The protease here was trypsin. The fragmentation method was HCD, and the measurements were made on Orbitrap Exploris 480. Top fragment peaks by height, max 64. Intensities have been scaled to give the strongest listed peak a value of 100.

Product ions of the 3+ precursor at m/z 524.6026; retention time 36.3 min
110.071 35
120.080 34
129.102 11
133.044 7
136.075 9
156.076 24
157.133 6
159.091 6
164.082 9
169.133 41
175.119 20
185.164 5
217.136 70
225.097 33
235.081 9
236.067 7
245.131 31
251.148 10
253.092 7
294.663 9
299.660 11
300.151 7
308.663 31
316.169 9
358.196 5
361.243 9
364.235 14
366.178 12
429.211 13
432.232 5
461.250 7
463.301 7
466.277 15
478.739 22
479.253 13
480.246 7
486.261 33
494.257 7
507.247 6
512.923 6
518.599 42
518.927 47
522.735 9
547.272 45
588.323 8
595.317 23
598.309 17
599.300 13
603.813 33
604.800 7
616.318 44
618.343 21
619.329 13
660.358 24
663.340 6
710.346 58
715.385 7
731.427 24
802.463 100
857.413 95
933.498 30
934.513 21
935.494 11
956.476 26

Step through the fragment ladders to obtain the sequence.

Given a precursor m/z of 524.6026 and a charge of 3+, the neutral mass equals 1570.786 Da.

We read the y series from the C-terminus, starting from water plus a proton (19.018):
y1 175.119: +156.101 = R
y3 466.277: +291.158 = maybe K + Y; order not shown
y4 595.317: +129.040 = E
y5 710.346: +115.029 = D
y6 857.413: +147.067 = F
y7 956.476: +99.063 = V
The gap from the last y ion to the whole peptide (MH+) is 615.32, which corresponds to residues not identified by this step

For the b series, read from the N-terminus and start from a proton (1.007):
b2 253.092: +252.085 = maybe D + H; order not shown
b3 366.178: +113.086 = L/I
b4 479.253: +113.075 = L/I
b5 616.318: +137.065 = H
b6 715.385: +99.067 = V

From these steps alone: [252.085]LLHVFDE[291.158]R. L = Leu or Ile.

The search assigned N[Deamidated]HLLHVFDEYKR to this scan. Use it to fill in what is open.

The gap of 252.085 is N[Deamidated]H, calculated 252.086.
The gap of 291.158 is YK, calculated 291.158.
The peptide's calculated mass is 1570.789 Da.

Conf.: 0.99
What each peak is: imm H 110.071, imm F 120.080, imm Y 136.075, y1 175.119, a2 225.097, b2-H2O 235.081, b2-NH3 236.067, int. HL 251.148, b2 253.092, b5-H2O++ 299.660, b5-NH3++ 300.151, b5++ 308.663, b6++ 358.196, int. HLL 364.235, b3 366.178, y6++ 429.211, b4-H2O 461.250, int. LLHV 463.301, y3 466.277, y7++ 478.739, b4 479.253, y11+++ 486.261, parent-H2O+++ 518.599, parent-NH3+++ 518.927, y8++ 547.272, a5 588.323, y4 595.317, b5-H2O 598.309, y9++ 603.813, b5 616.318, y10++ 660.358, y5 710.346, b6 715.385, y6 857.413, y7 956.476